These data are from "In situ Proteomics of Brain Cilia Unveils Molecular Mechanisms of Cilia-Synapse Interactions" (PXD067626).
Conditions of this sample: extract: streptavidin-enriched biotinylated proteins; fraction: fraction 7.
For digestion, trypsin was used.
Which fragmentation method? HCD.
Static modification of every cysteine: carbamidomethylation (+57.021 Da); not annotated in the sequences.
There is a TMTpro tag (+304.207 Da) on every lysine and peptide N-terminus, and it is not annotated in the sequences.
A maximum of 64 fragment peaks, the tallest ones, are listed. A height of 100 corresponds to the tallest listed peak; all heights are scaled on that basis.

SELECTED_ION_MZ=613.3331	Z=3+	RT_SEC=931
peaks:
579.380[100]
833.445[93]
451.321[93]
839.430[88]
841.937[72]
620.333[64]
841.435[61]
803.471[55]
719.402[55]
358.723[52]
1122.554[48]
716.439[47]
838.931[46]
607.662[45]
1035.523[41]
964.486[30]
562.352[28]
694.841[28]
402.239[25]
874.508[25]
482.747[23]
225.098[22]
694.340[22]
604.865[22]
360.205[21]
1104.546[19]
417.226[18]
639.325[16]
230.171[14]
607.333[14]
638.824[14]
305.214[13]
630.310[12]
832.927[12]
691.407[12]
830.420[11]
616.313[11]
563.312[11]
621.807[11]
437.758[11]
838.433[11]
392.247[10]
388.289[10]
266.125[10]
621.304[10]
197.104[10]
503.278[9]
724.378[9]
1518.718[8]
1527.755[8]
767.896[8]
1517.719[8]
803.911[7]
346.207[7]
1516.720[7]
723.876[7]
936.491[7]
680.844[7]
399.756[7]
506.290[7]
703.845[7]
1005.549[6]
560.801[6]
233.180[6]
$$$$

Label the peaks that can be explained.
ion	m/z
y1	451.321
y2	579.380
y3	716.439
y3++	358.723
y4	803.471
y4++	402.239
y5	874.508
y5++	437.758
y6	1005.549
y6++	503.278
y12++	723.876
b1	392.247
b3	506.290
b4	563.312
b5	620.333
b6	719.402
b7	833.445
b8	964.486
b9	1035.523
b10	1122.554
b11++	630.310
b12++	694.340
y2-NH3	562.352
b10-H2O	1104.546
b11-H2O++	621.304
a6	691.407
a8	936.491
p-H2O+++	607.333
p-NH3+++	607.662
SH-CO internal	197.104
SH internal	225.098
HQ internal	266.125
tag ion	305.214
b11-H2O++ M+1	621.807
b12++ M+1	694.841
y12++ M+1	724.378

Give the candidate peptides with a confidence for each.
SGGGGVNMASHQK 0.99